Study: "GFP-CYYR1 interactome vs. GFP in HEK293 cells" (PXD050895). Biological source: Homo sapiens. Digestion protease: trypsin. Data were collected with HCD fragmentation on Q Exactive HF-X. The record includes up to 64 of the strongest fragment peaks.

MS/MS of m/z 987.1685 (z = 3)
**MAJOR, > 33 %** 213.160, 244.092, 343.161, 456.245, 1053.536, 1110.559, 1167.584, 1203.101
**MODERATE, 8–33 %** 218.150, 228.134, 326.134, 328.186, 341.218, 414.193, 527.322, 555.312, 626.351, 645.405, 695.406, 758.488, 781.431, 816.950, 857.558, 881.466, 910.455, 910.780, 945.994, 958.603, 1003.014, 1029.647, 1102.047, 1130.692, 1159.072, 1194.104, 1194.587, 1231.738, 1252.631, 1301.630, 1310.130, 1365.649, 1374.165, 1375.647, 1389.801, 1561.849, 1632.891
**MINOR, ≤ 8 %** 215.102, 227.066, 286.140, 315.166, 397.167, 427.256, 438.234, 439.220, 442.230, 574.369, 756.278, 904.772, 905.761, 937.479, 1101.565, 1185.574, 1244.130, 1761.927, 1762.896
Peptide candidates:
* LVQDVANNTNEEAGDGTTTATVLARSIAK (high, 99%)
Mods: none | Error: -1.9 ppm | Matched intensity: 84% | Backbone bonds with an ion: 22 of 28 | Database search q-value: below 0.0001 | Source protein: 60 kDa heat shock protein, mitochondrial (HSPD1, P10809) | Position in protein: 97-125 | Observed mass: 2958.484 Da
What each peak is: 218.150 (y_2); 574.369 (y_5); 645.405 (y_6); 758.488 (y_7); 857.558 (y_8); 958.603 (y_9); 1029.647 (y_10); 1130.692 (y_11); 1231.738 (y_12); 1389.801 (y_14); 695.406 (y_14^2+); 1561.849 (y_16); 781.431 (y_16^2+); 1632.891 (y_17); 816.950 (y_17^2+); 1761.927 (y_18); 881.466 (y_18^2+); 945.994 (y_19^2+); 1003.014 (y_20^2+); 1053.536 (y_21^2+); 1110.559 (y_22^2+); 1167.584 (y_23^2+); 1203.101 (y_24^2+); 1252.631 (y_25^2+); 1374.165 (y_27^2+); 213.160 (b_2); 341.218 (b_3); 456.245 (b_4); 555.312 (b_5); 626.351 (b_6); 1102.047 (y_22-17^2+); 1159.072 (y_23-17^2+); 1194.587 (y_24-17^2+); 1244.130 (y_25-17^2+); 1301.630 (y_26-17^2+); 438.234 (b_4-18); 439.220 (b_4-17); 937.479 (b_9-18); 527.322 (a_5); 215.102 (internal DV); 228.134 (internal VQ); 244.092 (internal QD); 286.140 (internal DVA); 343.161 (internal VQD); 442.230 (internal VQDV)